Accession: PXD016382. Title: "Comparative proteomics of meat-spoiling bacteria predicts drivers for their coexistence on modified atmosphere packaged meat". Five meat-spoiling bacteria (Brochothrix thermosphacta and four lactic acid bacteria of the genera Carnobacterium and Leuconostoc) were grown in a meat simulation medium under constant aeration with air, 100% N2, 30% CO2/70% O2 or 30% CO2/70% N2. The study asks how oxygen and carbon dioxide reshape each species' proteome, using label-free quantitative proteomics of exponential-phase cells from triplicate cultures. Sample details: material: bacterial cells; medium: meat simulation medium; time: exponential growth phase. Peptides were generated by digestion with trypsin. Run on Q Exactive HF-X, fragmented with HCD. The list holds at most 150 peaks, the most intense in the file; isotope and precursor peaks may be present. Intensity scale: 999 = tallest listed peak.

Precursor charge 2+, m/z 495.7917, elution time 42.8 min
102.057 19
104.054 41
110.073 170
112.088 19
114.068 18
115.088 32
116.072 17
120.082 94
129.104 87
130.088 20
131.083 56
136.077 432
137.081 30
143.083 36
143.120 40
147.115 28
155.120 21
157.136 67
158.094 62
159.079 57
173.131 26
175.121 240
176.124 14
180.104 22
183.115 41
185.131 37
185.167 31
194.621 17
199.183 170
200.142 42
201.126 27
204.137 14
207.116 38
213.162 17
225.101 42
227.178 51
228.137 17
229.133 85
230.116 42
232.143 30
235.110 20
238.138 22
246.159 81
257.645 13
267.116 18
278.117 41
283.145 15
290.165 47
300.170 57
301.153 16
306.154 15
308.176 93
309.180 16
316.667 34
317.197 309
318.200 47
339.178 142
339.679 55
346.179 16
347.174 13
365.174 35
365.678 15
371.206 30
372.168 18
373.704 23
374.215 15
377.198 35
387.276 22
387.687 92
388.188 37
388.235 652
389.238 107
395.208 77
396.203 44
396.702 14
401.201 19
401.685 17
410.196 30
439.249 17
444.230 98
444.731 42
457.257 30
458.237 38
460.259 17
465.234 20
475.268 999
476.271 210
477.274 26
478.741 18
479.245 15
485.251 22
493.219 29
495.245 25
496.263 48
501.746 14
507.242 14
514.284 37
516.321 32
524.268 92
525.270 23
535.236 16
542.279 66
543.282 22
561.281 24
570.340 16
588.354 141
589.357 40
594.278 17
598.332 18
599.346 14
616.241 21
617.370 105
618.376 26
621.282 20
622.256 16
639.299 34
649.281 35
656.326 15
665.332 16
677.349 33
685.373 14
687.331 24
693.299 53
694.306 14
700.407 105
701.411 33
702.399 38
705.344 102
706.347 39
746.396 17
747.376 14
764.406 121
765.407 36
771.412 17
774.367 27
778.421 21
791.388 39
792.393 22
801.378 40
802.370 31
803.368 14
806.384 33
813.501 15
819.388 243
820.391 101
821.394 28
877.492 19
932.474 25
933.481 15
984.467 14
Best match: LLM[Oxidation]TELVR
Match probability: 0.90
Other candidates: none close
Formula: C43H79N11O13S; Precursor error: +11.0 ppm; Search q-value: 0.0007; Residues whose order the peaks leave open: L6-V7
Annotation: 102.057 Imm-E, 104.054 Imm-M, 112.088 Imm-R-NH3, 158.094 y1-NH3, 175.121 y1, 176.124 y1 M+1, 199.183 a2, 227.178 b2, 373.704 y6-H2O(2+), 374.215 b3, 387.276 y3, 439.249 y7(2+), 457.257 b4-H2O, 475.268 b4, 476.271 b4 M+1, 477.274 b4 M+2, 516.321 y4, 617.370 y5, 618.376 y5 M+1, 700.407 y6-CH4SO, 701.411 y6-CH4SO M+1, 746.396 y6-H2O, 747.376 y6-NH3, 764.406 y6, 765.407 y6 M+1, 877.492 y7